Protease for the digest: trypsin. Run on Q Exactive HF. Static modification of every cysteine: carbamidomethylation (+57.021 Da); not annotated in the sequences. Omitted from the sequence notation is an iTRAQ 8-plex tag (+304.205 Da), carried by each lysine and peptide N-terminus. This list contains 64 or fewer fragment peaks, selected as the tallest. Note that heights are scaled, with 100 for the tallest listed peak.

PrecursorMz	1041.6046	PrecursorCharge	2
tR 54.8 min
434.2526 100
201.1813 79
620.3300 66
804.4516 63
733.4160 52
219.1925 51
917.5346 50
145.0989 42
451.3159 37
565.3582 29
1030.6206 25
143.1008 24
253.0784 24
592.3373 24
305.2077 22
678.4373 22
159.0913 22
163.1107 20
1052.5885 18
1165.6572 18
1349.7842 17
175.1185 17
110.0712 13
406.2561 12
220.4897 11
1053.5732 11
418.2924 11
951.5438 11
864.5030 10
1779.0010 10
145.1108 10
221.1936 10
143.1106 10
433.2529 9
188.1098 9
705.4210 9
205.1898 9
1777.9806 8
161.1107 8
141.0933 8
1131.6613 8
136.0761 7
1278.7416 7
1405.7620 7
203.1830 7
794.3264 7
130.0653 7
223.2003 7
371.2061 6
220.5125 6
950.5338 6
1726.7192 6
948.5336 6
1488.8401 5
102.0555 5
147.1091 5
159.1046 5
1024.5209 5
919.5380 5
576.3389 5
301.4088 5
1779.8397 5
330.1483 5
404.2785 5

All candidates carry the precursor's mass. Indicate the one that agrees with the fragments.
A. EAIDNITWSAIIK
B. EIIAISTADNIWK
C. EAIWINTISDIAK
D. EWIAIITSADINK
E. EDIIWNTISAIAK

Answer: D, EWIAIITSADINK. Matched ions (b and y): 4 for A, 2 for B, 6 for C, 16 for D and 2 for E.

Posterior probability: 0.99
Annotated peaks: {"434.2526": "b1", "620.3300": "b2", "804.4516": "b4", "733.4160": "b3", "917.5346": "b5", "451.3159": "y1", "565.3582": "y2", "1030.6206": "b6", "592.3373": "a2", "678.4373": "y3", "159.0913": "imm(W)", "1052.5885": "y7", "1165.6572": "y8", "1349.7842": "y10", "406.2561": "a1", "951.5438": "y6", "864.5030": "y5", "705.4210": "a3", "1131.6613": "b7", "1278.7416": "y9", "371.2061": "WIA internal", "102.0555": "imm(E)"}